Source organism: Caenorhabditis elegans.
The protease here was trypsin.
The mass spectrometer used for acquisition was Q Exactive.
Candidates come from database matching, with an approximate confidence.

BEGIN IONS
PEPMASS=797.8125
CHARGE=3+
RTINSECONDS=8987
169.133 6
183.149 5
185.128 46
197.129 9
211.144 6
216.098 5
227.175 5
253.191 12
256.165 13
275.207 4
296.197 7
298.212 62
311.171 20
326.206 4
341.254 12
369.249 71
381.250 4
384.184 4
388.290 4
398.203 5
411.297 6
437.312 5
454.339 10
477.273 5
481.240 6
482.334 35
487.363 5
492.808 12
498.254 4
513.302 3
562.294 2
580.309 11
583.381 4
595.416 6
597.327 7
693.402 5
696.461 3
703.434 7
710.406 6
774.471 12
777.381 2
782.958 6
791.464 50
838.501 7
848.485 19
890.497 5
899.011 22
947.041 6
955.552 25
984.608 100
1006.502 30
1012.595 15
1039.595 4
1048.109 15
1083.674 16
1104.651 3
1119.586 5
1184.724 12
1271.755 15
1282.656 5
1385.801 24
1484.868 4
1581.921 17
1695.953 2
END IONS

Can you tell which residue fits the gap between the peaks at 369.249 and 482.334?
A difference of 113.085 is observed; it matches leucine or isoleucine (L/I), residue mass 113.084.

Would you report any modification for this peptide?
No reportable modification.

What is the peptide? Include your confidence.
ALIAIITNPVNSTVPIASEVLKK
Confidence: 0.99

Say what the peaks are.
984.608 y9, 369.249 b4, 298.212 b3, 791.464 y15++, 185.128 b2, 482.334 b5, 955.552 y18++, 1385.801 y13, 899.011 y17++, 311.171 internal NPV, 848.485 y16++, 1581.921 y15, 1083.674 y10, 1271.755 y12, 1184.724 y11, 492.808 y9++, 341.254 a4, 774.471 y7, 454.339 a5, 197.129 internal PV, 703.434 y6, 597.327 internal PIASEV, 169.133 internal PV-CO, 782.958 y15-NH3++, 595.416 b6, 211.144 internal PI, 411.297 internal LIAI, 947.041 y18-NH3++, 693.402 y13++, 216.098 internal TN, 487.363 y4, 183.149 internal PI-CO, 398.203 internal PVNS, 227.175 internal LI, 890.497 y17-NH3++, 1484.868 y14, 275.207 y2, 388.290 y3, 381.250 internal VPIA, 498.254 internal PIASE, 696.461 b7, 1695.953 y16

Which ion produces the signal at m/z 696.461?
It is b7 at m/z 696.461: the first 7 residues (ALIAIIT), charge 1+.

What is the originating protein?
Malate dehydrogenase, mitochondrial (mdh-2, O02640), residues 139 to 161.

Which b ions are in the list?
b2, b3, b4, b5, b6 and b7.